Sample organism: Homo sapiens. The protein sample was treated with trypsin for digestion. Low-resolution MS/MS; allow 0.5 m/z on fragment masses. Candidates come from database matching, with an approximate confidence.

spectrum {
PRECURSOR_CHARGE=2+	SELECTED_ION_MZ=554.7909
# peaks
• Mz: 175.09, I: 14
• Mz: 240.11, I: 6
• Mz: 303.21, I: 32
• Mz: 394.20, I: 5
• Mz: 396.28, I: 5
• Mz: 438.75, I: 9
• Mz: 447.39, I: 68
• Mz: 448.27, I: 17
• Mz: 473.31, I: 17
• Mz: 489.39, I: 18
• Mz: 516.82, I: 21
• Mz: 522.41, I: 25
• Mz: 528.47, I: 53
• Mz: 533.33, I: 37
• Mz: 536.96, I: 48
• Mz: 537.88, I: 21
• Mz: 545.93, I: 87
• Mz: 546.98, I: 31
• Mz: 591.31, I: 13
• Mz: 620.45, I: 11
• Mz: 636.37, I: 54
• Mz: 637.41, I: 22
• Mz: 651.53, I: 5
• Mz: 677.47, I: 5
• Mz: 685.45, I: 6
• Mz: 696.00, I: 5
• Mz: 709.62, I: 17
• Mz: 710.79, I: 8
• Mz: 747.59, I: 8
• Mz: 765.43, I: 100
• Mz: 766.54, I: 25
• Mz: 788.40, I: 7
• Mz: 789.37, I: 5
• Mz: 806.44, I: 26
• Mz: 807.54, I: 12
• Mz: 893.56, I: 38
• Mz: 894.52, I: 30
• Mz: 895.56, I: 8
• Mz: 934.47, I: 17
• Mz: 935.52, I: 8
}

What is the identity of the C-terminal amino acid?
R (arginine).

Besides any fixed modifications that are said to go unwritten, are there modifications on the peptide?
No.

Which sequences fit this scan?
SQKEFGEKR
Conf.: firm, 99%

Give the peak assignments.
175.09 = y1 | 303.21 = y2 | 489.39 = y4 | 636.37 = y5 | 765.43 = y6 | 893.56 = y7 | 447.39 = y7++ | 473.31 = b4 | 620.45 = b5 | 677.47 = b6 | 806.44 = b7 | 934.47 = b8 | 788.40 = b7-H2O | 545.93 = parent-H2O++ | 637.41 = y5 13C | 766.54 = y6 13C | 807.54 = b7 13C | 935.52 = b8 13C

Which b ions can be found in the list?
b4, b5, b6, b7 and b8.

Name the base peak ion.
Ion: y6. m/z: 765.43. Corresponds to the last 6 residues (EFGEKR), charge 1+.

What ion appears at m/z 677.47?
Ion: b6. m/z: 677.47. Corresponds to the first 6 residues (SQKEFG), charge 1+.

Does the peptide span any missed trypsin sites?
2; cleavage was missed after K3 and K8.